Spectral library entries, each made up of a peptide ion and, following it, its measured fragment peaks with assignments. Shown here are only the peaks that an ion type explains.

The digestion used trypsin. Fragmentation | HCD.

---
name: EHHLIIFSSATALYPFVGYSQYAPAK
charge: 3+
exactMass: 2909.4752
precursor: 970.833
peak_mz: [120.081, 136.074, 147.112, 217.133, 245.128, 315.202, 344.198, 386.244, 404.167, 499.232, 517.249, 523.771, 549.309, 559.287, 609.818, 612.330, 618.828, 630.344, 645.340, 654.343, 654.843, 655.325, 664.337, 743.421, 764.403, 890.493, 927.451, 984.483, 1083.547, 1117.578, 1218.617, 1230.635, 1289.655, 1307.673, 1327.672]
ab: [10.1, 21.4, 13.9, 19.9, 31.0, 50.3, 17.0, 14.4, 15.9, 10.1, 19.6, 11.2, 11.1, 21.9, 55.7, 9.7, 18.8, 29.4, 56.1, 10.6, 15.5, 9.6, 20.0, 27.5, 19.2, 22.5, 13.8, 41.6, 23.2, 16.9, 10.7, 12.3, 15.6, 15.3, 100.0]
label: ["immonium F", "immonium Y", "y1", "internal PF-CO", "internal PF", "y3", "internal PFV", "y4", "b3", "b4-H2O", "b4", "b9-H2O^2+", "y5", "b10-H2O^2+", "b11-H2O^2+", "b5-H2O", "b11^2+", "b5", "b12-H2O^2+", "b12^2+", "b12^2+ iso1", "y12-H2O^2+", "y12^2+", "b6", "y7", "b7", "y8", "y9", "y10", "b20^2+", "b11-H2O", "y11", "b12-H2O", "b12", "y12"]
Estimated confidence: confident

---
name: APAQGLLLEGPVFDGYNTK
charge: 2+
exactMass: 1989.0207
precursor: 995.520
peak_mz: [129.102, 169.096, 297.155, 510.303, 538.299, 582.290, 697.308, 844.381, 1040.505, 1080.509, 1097.521, 1208.572, 1226.576, 1339.635, 1452.762, 1622.845]
ab: [15.3, 20.1, 65.6, 34.1, 22.3, 43.3, 27.0, 23.2, 28.7, 27.1, 100.0, 23.9, 58.9, 40.4, 47.5, 34.2]
label: ["y1-H2O", "b2", "internal PAQ", "a6", "b6", "y5", "y6", "y7", "y9", "y10-NH3", "y10", "y11-H2O", "y11", "y12", "y13", "y15"]
Estimated confidence: confident

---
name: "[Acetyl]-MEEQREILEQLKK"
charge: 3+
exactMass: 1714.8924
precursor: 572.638
peak_mz: [102.054, 104.052, 129.101, 130.086, 146.062, 147.112, 174.058, 275.208, 388.291, 516.358, 642.887, 645.396, 707.405, 758.477, 762.932, 771.929, 845.358, 958.435]
ab: [5.3, 11.0, 17.3, 3.9, 36.5, 8.9, 27.6, 11.5, 6.1, 8.3, 15.0, 20.4, 32.1, 17.9, 19.7, 100.0, 12.6, 17.2]
label: ["immonium E", "immonium M", "y1-H2O", "y1-NH3", "a1", "y1", "b1", "y2", "y3", "y4", "y10^2+", "y5", "y11^2+", "y6", "y12-H2O^2+", "y12^2+", "b6", "b7"]
Estimated confidence: confident